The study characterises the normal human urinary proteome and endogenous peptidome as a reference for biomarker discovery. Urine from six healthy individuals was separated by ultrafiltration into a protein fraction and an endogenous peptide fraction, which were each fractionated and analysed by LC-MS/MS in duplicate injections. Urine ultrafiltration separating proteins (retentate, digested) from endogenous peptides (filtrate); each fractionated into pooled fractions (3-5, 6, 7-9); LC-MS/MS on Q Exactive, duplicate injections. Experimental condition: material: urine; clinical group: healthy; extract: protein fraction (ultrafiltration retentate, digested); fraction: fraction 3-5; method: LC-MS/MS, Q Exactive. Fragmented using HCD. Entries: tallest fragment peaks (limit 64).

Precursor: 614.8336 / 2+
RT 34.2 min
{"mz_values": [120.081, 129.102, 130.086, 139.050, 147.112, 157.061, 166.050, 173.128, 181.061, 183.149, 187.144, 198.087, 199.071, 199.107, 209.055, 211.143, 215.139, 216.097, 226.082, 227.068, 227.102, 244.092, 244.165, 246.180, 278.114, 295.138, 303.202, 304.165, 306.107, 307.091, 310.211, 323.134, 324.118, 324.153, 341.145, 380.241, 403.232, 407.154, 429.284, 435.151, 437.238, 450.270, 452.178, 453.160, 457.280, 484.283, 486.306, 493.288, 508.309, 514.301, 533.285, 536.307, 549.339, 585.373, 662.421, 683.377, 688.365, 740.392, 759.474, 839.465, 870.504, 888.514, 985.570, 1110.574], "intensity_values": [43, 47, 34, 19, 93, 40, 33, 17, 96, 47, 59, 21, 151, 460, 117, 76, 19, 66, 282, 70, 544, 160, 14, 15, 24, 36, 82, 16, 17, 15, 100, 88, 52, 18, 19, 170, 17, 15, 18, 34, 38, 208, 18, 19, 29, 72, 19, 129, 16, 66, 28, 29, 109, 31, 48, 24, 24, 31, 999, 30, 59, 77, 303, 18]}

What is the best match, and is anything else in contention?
{"ENPEPLVFGVK": "99%"}

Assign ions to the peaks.
120.081 imm. F, 129.102 y1-H2O, 130.086 y1-NH3, 147.112 y1, 183.149 internal PL-CO, 199.107 internal PE-CO, 211.143 internal PL, 216.097 a2, 226.082 b2-H2O, 227.068 b2-NH3, 227.102 internal PE, 244.092 b2, 246.180 y2, 303.202 y3, 304.165 internal VFG, 310.211 internal PLV, 323.134 b3-H2O, 324.118 b3-NH3, 324.153 internal PEP, 341.145 b3, 380.241 y7++, 403.232 internal VFGV, 437.238 internal PEPL, 450.270 y4, 452.178 b4-H2O, 453.160 b4-NH3, 457.280 internal PLVF, 484.283 y9-H2O++, 493.288 y9++, 514.301 internal PLVFG, 536.307 internal PEPLV, 549.339 y5, 662.421 y6, 683.377 internal PEPLVF, 759.474 y7, 870.504 y8-H2O, 888.514 y8, 985.570 y9

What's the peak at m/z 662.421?
m/z 662.421 is y6: the last 6 residues (LVFGVK), charge 1+.

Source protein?
Cadherin-17 (CDH17, Q12864), residues 534 to 544.